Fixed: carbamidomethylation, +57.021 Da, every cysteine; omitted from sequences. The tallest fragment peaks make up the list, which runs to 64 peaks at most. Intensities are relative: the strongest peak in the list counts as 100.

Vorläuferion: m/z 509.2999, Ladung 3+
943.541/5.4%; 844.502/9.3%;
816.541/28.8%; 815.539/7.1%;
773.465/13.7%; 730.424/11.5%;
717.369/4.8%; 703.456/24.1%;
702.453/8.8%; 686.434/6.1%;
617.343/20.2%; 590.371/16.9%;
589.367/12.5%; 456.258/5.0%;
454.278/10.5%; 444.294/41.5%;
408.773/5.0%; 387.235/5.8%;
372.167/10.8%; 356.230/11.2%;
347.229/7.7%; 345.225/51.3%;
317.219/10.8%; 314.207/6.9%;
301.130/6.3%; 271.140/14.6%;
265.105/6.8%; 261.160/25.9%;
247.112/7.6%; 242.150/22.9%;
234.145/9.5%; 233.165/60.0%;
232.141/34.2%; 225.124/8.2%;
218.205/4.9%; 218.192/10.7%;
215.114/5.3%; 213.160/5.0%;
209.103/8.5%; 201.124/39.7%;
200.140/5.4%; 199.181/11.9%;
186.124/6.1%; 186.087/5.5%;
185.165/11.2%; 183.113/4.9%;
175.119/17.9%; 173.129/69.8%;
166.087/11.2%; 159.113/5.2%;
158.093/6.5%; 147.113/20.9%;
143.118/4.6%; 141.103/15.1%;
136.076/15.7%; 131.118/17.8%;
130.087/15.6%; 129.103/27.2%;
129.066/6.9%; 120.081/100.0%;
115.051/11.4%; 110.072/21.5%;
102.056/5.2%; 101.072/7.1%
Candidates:
  LQVK[+114.0429]NVIYHAVK	0.99
Calculated monoisotopic mass: 1524.8776 Da; Precursor mass error: +0.1 ppm; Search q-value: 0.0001
Interpreted peaks:
  101.072 immonium Q
  110.072 immonium H
  129.103 y1-H2O
  130.087 y1-NH3
  136.076 immonium Y
  147.113 y1
  159.113 y3^2+
  225.124 b2-NH3
  242.150 b2
  317.219 y3
  454.278 y4
  617.343 y5
  730.424 y6
  943.541 y8

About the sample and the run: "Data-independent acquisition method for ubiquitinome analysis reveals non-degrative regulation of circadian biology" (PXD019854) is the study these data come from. The biological source of the sample is Homo sapiens. Experimental condition: strain: U2OS; material: cells; treatment: MG132 (proteasome inhibitor); dose: 10 µM; time: 4 h; medium: DMEM with 10% fetal bovine serum; extract: diGly (K-ε-GG) antibody enrichment; fraction: pool P2. Proteins were subjected to digestion with trypsin. Mass spectrometer: Q Exactive. Fragmentation method: HCD.